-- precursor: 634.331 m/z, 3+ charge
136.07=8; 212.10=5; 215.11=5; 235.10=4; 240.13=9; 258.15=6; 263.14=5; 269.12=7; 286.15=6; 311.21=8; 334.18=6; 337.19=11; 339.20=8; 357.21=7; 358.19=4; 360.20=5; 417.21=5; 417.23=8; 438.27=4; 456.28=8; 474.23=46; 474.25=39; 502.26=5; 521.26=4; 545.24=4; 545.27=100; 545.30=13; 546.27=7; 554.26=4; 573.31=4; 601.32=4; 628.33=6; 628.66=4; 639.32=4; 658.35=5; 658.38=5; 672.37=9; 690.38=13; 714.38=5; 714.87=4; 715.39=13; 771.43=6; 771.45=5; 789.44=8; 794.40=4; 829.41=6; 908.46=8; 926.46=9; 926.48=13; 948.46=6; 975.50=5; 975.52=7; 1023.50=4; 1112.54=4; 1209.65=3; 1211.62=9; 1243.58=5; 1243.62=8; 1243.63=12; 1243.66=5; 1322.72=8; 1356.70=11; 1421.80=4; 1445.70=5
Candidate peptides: {"VGTVVYAVADPNGIAGGGAGR": "99%"}
Modified residues: none
Chemical formula: C82H133N25O27
Share of listed intensity explained: 68%
Bond coverage: 14 of 20
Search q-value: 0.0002
Order not fixed by the main ion series: V1-T3, Y6-A7, G18-R21
Peak labels: [(136.07, "Y immonium"), (212.10, "PN internal"), (215.11, "y2-NH3"), (235.10, "YA internal"), (240.13, "b3-H2O"), (258.15, "b3"), (263.14, "VY internal"), (269.12, "PNG internal"), (286.15, "y3-NH3"), (334.18, "VYA internal"), (339.20, "b4-H2O"), (357.21, "b4"), (358.19, "y9^2+"), (360.20, "y4"), (417.23, "y5"), (438.27, "b5-H2O"), (456.28, "b5"), (474.25, "y6"), (521.26, "y12^2+"), (545.27, "y7"), (601.32, "b6-H2O"), (628.33, "precursor-H2O^3+"), (628.66, "precursor-NH3^3+"), (658.35, "y8"), (672.37, "b7-H2O"), (690.38, "b7"), (714.38, "y16-H2O^2+"), (714.87, "y16-NH3^2+"), (715.39, "y9"), (771.43, "b8-H2O"), (789.44, "b8"), (829.41, "y10"), (926.48, "y11"), (975.52, "b10"), (1023.50, "y12-H2O"), (1112.54, "y13"), (1211.62, "y14"), (1243.63, "b13"), (1356.70, "b14"), (1445.70, "y16")]

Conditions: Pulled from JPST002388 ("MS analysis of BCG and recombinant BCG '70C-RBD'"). Sample conditions: organism: Mycobacterium bovis BCG; medium: Sauton medium; extract: SDS-PAGE gel band, in-gel trypsin digest. The proteins underwent trypsin digestion. The mass spectrometer used for acquisition was TripleTOF 5600.